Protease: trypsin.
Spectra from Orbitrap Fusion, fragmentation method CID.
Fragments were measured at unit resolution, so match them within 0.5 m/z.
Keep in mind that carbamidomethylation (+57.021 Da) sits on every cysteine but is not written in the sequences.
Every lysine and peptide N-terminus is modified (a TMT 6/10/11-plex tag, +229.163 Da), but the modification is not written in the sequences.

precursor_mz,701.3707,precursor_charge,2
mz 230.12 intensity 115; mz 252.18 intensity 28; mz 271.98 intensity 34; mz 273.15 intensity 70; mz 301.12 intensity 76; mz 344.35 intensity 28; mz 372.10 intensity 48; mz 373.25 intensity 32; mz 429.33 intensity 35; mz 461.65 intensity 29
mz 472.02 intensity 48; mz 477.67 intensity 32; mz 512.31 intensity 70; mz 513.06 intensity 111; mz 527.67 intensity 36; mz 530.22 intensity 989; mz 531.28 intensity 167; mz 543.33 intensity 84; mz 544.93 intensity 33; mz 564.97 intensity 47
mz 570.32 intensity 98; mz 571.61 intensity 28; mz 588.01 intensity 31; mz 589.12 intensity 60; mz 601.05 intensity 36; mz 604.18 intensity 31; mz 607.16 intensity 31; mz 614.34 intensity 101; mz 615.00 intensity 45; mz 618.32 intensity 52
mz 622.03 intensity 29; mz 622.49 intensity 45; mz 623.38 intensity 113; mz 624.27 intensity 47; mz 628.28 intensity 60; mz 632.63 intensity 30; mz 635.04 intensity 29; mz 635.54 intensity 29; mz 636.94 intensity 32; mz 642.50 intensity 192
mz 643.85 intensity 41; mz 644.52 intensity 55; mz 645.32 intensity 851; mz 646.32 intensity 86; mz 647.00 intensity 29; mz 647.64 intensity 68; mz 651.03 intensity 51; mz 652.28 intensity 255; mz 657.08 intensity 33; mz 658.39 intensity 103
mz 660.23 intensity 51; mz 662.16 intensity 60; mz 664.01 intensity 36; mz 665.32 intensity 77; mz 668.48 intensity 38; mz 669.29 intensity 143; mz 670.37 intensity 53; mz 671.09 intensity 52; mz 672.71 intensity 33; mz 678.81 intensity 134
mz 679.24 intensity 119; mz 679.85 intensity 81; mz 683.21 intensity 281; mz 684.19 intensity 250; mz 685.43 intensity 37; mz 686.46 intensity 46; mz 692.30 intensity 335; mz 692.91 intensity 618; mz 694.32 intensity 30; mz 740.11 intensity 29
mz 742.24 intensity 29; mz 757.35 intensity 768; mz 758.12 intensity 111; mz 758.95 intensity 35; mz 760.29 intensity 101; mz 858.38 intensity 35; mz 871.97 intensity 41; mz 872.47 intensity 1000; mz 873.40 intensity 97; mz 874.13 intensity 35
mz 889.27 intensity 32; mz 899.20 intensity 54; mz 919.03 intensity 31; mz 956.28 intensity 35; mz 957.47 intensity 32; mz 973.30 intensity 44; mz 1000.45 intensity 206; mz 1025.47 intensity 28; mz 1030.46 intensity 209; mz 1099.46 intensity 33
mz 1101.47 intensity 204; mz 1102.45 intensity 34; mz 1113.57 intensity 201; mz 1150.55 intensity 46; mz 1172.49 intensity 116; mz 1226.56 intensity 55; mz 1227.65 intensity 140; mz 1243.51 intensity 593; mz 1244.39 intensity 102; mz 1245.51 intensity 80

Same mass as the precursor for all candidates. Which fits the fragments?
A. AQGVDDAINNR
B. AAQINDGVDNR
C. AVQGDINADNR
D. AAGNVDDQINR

Chosen: D (AAGNVDDQINR). Count of matched b and y ions: 6 for A, 7 for B, 6 for C and 16 for D.

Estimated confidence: confident
Assigned peaks: a1 at 273.15; b1 at 301.12; b3 at 429.33; y4-H2O at 512.31; y4 at 530.22; y4 M+1 at 531.28; b4 at 543.33; a5 at 614.34; y5-NH3 at 628.28; b5 at 642.50; y5 at 645.32; y5 M+1 at 646.32; p-H2O^2 at 692.30; y6-H2O at 742.24; b6 at 757.35; y6 at 760.29; b7 at 872.47; b7 M+1 at 873.40; b8 at 1000.45; y9 at 1030.46; y10 at 1101.47; y10 M+1 at 1102.45; b9 at 1113.57; b10 at 1227.65